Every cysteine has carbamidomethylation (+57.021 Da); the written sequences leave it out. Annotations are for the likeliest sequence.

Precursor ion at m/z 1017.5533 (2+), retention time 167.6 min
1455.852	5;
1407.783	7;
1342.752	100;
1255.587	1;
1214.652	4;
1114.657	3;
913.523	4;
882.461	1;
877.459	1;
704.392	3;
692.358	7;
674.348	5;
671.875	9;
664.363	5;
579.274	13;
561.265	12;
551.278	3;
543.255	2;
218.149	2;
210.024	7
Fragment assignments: y(2) 218.149, a(6) 551.278, b(6)-H2O 561.265, b(6) 579.274, a(7) 664.363, y(13)²⁺ 671.875, b(7)-H2O 674.348, b(7) 692.358, y(11) 1114.657, y(13) 1342.752
Proposed peptide: GLTSGYIPMGGVIVRDTVAK (0.60)
Neutral mass: 2033.092 Da

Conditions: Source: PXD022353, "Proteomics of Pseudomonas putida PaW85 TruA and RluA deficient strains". The origin of the sample is Pseudomonas putida KT2440. Experimental condition: strain: PaW85 (KT2440 isogenic); material: whole cells; genotype: rluA deletion; medium: M9 glucose + casamino acids; time: mid-log phase. Proteins were digested with trypsin. These spectra were measured on LTQ Orbitrap XL.